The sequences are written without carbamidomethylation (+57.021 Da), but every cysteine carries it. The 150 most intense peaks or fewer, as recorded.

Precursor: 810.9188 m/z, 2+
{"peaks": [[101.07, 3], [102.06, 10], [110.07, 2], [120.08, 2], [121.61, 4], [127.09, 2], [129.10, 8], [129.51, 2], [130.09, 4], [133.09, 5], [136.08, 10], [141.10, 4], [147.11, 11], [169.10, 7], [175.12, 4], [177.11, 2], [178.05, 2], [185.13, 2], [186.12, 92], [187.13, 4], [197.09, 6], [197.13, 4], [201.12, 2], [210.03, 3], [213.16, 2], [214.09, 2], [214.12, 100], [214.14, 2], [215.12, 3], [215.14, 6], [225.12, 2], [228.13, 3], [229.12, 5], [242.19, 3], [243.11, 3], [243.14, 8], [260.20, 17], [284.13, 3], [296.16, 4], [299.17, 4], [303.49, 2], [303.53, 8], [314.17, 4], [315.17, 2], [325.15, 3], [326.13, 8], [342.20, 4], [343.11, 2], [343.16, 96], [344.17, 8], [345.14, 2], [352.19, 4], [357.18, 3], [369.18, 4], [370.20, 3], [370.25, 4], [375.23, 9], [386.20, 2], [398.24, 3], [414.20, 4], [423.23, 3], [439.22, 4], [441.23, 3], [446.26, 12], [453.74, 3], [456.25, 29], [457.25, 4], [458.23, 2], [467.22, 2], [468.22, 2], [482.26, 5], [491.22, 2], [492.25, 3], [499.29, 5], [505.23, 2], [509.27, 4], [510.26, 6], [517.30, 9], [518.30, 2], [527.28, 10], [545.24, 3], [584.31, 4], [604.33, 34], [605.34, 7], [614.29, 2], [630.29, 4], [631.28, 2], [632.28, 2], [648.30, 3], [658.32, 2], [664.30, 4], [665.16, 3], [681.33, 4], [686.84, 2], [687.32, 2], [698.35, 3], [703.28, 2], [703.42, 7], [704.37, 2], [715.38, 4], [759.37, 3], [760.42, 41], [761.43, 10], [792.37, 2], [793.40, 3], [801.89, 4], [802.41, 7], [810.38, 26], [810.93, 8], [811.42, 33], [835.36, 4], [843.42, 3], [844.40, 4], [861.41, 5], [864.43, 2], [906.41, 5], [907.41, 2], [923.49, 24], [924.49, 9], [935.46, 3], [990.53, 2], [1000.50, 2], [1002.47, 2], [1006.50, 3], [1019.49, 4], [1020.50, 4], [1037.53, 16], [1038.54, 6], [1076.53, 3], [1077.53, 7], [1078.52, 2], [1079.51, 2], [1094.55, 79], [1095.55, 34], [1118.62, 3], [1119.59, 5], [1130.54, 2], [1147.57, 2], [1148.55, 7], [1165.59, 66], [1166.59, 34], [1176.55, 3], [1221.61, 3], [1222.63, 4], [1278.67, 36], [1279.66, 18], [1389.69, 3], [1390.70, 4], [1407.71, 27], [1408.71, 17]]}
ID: NVELAGNYGVSAADLK
Match confidence: 99%
Modified residues: none; Error: +4.7 ppm; Explained intensity: 76%; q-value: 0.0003; From protein: Sugar phosphate isomerase/epimerase (KB449_27810, A0ABT6TRC8); Precursor neutral mass: 1619.823 Da
Annotated peaks: immonium E 102.06 | y1-18 129.10 | y1-17 130.09 | immonium Y 136.08 | y1 147.11 | internal-LA 185.13 | a2 186.12 | a2 13C 187.13 | b2-17 197.09 | internal-VE-28 201.12 | b2 214.12 | b2 13C 215.12 | internal-EL-28 215.14 | internal-EL-18 225.12 | internal-VE 229.12 | y2-18 242.19 | internal-AGN 243.11 | internal-EL 243.14 | y2 260.20 | internal-ELA-18 296.16 | internal-ELA 314.17 | a3 315.17 | b3-18 325.15 | b3-17 326.13 | internal-VEL 342.20 | b3 343.16 | b3 13C 344.17 | internal-SAAD 345.14 | y3 375.23 | b4-17 439.22 | y4 446.26 | b4 456.25 | b4 13C 457.25 | y5-18 499.29 | b5-18 509.27 | b5-17 510.26 | y5 517.30 | y5 13C 518.30 | b5 527.28 | b6 584.31 | y6 604.33 | y6 13C 605.34 | b7 698.35 | y8 760.42 | y8 13C 761.43 | precursor-17^2+ 802.41 | b8 861.41 | y9 923.49 | y9 13C 924.49 | y10 1037.53 | y10 13C 1038.54 | y11-18 1076.53 | y11-17 1077.53 | y11-17 13C 1078.52 | y11 1094.55 | y11 13C 1095.55 | y12-18 1147.57 | y12-17 1148.55 | y12 1165.59 | y12 13C 1166.59 | y13 1278.67 | y13 13C 1279.66 | y14-17 1390.70 | y14 1407.71 | y14 13C 1408.71

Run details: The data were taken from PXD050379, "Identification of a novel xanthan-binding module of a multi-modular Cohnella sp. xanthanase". Sample source (organism): Cohnella sp. Conditions of this sample: strain: 56 VKM B-36720; genome: JAZDQE000000000; material: culture supernatant (secretome); extract: in-gel tryptic digest. Peptides were produced with trypsin as the protease. MS2 spectra: HCD, acquired on Q Exactive HF.